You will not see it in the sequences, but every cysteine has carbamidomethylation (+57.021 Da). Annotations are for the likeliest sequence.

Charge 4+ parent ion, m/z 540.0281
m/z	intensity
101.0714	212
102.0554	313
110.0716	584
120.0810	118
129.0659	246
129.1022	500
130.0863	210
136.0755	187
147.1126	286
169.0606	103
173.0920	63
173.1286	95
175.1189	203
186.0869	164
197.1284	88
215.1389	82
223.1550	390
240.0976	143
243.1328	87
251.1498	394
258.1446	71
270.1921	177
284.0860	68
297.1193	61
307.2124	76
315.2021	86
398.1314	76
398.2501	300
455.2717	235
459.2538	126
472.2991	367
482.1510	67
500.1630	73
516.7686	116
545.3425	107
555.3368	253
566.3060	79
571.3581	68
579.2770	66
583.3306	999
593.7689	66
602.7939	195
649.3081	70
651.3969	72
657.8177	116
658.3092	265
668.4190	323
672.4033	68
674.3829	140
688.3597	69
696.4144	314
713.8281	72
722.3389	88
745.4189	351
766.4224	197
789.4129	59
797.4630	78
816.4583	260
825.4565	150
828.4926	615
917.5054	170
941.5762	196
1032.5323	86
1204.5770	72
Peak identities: 147.1126 [y1 +K]; 545.3425 [y4 +RLE]; 674.3829 [y5 +E]; 745.4189 [y6 +A]; 816.4583 [y7 +A]; 917.5054 [y8 +T]; 459.2538 [y8^2]; 1032.5323 [y9 +D]; 516.7686 [y9^2]; 1204.5770 [y11 +GD]; 602.7939 [y11^2]; 270.1921 [b2 +RL]; 398.2501 [b3 +Q]; 455.2717 [b4 +G]; 583.3306 [b5 +Q]; 696.4144 [b6 +L]; 825.4565 [b7 +E]; 129.1022 [y1-H2O]; 130.0863 [y1-NH3]; 258.1446 [y2-H2O]; 657.8177 [y12-H2O^2]; 658.3092 [y12-NH3^2]; 722.3389 [y13-H2O^2]; 566.3060 [b5-NH3]; 555.3368 [a5]; 668.4190 [a6]; 797.4630 [a7]; 173.0920 [int TA]; 186.0869 [int QG]; 215.1389 [int LE-CO]; 243.1328 [int LE]; 101.0714 [Imm-Q]; 102.0554 [Imm-E]
First choice: RLQGQLEQGDDTAAERLEK
Est. probability: 0.99
Other contenders: none
Mods: none
Elemental formula: C88H149N29O34
Mass error: +0.5 ppm
Explained intensity: 58%
From protein: ATP-binding cassette sub-family F member 1 (ABCF1, Q8NE71)
Position in protein: 396-414
Measured neutral mass: 2156.083 Da
Order not fixed by the main ion series: R1-L2, G9-D10, R16-E18
Probably mixed in: HLGVTPSVIR (2+), giving 175.1189 [y1]; 251.1498 [b2]; 571.3581 [y5]; 672.4033 [y6]; 828.4926 [y8]; 941.5762 [y9]

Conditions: Sample: Homo sapiens. Sample conditions: material: peripheral blood mononuclear cells; treatment: inflammatory stimulation; extract: nuclear proteins; method: Q Exactive LC-MS/MS. Peptides were generated by digestion with trypsin. Peptide fragmentation: HCD.